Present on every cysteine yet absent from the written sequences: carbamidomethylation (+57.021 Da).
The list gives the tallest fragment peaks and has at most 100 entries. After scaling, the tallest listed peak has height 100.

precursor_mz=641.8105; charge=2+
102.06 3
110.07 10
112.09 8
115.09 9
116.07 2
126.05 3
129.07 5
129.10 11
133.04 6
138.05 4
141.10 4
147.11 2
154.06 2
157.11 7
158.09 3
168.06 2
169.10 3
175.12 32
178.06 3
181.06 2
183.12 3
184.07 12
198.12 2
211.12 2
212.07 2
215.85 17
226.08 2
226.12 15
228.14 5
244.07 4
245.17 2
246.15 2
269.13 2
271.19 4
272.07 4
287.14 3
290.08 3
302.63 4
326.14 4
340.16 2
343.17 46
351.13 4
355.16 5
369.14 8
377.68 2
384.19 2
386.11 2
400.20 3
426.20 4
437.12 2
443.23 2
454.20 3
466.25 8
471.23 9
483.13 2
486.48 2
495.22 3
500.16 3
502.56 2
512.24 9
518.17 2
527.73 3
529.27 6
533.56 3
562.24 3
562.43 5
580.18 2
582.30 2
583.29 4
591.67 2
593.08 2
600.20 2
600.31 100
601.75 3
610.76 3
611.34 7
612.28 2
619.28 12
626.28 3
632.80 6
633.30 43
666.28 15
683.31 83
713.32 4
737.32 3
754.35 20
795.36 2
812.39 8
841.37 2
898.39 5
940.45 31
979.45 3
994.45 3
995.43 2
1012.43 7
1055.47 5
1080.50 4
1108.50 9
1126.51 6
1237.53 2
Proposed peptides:
1. RADGAPDAPQER (firm)
Mods: none; Formula: C51H83N19O20; Cleavages seen: 10 of 11; Source protein: 60S ribosomal protein L7a (EmuJ_000887400, A0A068YD67); Protein positions: 152-163; Residues the ladder does not order: P6-D7
Labelled peaks: 175.12 -> y1+, 529.27 -> y4+, 600.31 -> y5+, 812.39 -> y7+, 940.45 -> y9+, 1055.47 -> y10+, 1126.51 -> y11+, 228.14 -> b2+, 343.17 -> b3+, 400.20 -> b4+, 471.23 -> b5+, 683.31 -> b7+, 754.35 -> b8+, 377.68 -> b8++, 426.20 -> b9++, 979.45 -> b10+, 1108.50 -> b11+, 157.11 -> y1-H2O+, 158.09 -> y1-NH3+, 287.14 -> y2-NH3+, 512.24 -> y4-NH3+, 582.30 -> y5-H2O+, 583.29 -> y5-NH3+, 795.36 -> y7-NH3+, 211.12 -> b2-NH3+, 326.14 -> b3-NH3+, 454.20 -> b5-NH3+, 666.28 -> b7-NH3+, 737.32 -> b8-NH3+, 443.23 -> a5+, 1080.50 -> a11+, 632.80 -> precursor-H2O++, 633.30 -> precursor-NH3++, 129.07 -> int GA, 141.10 -> int AP-CO, 169.10 -> int AP, 198.12 -> int PQ-CO, 226.12 -> int PQ, 355.16 -> int PQE, 102.06 -> imm(E), 112.09 -> imm(R-NH3)

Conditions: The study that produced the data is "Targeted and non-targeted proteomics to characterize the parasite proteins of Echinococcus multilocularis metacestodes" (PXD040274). Sample: Echinococcus multilocularis. Sample details: material: metacestode vesicle tissue; method: nanoLC C18, Q Exactive, data-dependent label-free. Protease: trypsin. Fragmentation: HCD.